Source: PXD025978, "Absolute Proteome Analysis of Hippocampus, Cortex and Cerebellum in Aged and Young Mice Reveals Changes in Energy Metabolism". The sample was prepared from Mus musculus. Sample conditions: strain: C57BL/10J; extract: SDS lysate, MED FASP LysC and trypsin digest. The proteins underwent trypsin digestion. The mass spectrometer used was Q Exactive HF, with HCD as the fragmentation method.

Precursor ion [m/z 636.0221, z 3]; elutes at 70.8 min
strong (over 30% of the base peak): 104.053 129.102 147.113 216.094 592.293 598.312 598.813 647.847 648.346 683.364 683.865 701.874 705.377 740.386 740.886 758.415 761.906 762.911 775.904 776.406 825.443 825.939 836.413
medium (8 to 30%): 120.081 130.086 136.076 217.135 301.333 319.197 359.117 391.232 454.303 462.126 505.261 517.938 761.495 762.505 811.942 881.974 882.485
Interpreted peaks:
  701.874 b(12) 2+
  147.113 y(1)
  758.415 b(13) 2+
  129.102 y(1)-H2O
  136.076 imm. Y
  130.086 y(1)-NH3
  391.232 y(3)
  120.081 imm. F
Peptide candidates:
* YRRVAEGTQVLELPFK (prob. 60%)
Precursor neutral mass: 1905.044 Da
Further peaks fit a co-eluting peptide: KPRPTRAEGSDVANAVLDGADCIMLSGETAK [z=5] - y(3) 319.197, y(5) 505.261, y(6) 592.293, y(7) 705.377, y(8) 836.413